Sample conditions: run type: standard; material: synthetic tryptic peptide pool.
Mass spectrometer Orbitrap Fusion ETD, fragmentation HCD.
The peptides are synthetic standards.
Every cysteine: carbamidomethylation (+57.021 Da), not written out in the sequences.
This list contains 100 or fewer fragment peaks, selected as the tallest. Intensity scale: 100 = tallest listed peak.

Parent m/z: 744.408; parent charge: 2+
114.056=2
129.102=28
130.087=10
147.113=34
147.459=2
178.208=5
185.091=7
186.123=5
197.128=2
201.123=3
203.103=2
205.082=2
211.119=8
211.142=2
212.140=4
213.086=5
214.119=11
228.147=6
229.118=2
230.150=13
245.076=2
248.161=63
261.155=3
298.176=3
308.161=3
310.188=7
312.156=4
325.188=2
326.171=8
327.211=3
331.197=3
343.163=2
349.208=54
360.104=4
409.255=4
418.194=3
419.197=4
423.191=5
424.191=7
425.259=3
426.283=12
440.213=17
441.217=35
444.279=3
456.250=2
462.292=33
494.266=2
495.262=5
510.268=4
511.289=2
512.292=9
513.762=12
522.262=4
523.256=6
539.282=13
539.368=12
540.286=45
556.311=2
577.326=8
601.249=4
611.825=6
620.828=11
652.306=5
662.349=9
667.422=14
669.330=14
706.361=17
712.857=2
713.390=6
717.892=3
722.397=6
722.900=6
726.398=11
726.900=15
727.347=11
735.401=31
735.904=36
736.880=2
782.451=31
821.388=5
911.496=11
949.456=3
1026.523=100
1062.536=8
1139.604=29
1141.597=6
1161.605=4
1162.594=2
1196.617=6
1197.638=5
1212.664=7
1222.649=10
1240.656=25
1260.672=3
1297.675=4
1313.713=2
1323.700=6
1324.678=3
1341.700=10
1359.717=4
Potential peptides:
1. ARVVLQDEDITTK [99%]
Modifications: none; Formula: C63H110N18O23; Theoretical neutral mass: 1486.7991 Da; Share of listed intensity explained: 69%; Cleavages seen: 11 of 12; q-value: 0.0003; Cleavage: one end was not made by the enzyme
Peaks accounted for:
- 147.113: y1
- 248.161: y2
- 349.208: y3
- 462.292: y4
- 577.326: y5
- 706.361: y6
- 821.388: y7
- 949.456: y8
- 1062.536: y9
- 1161.605: y10
- 1260.672: y11
- 228.147: b2
- 327.211: b3
- 426.283: b4
- 539.368: b5
- 667.422: b6
- 782.451: b7
- 911.496: b8
- 456.250: b8++
- 1026.523: b9
- 513.762: b9++
- 1139.604: b10
- 1240.656: b11
- 620.828: b11++
- 1341.700: b12
- 129.102: y1-H2O
- 130.087: y1-NH3
- 230.150: y2-H2O
- 331.197: y3-H2O
- 444.279: y4-H2O
- 523.256: y9-NH3++
- 211.119: b2-NH3
- 310.188: b3-NH3
- 409.255: b4-NH3
- 1222.649: b11-H2O
- 611.825: b11-H2O++
- 1323.700: b12-H2O
- 1324.678: b12-NH3
- 662.349: b12-H2O++
- 1212.664: a11
- 1313.713: a12
- 735.401: prec-H2O++
- 735.904: prec-NH3++
- 185.091: int TT-H2O
- 201.123: int DI-CO
- 203.103: int TT
- 229.118: int DI
- 245.076: int DE
- 360.104: int DED
- 1162.594: y10 iso1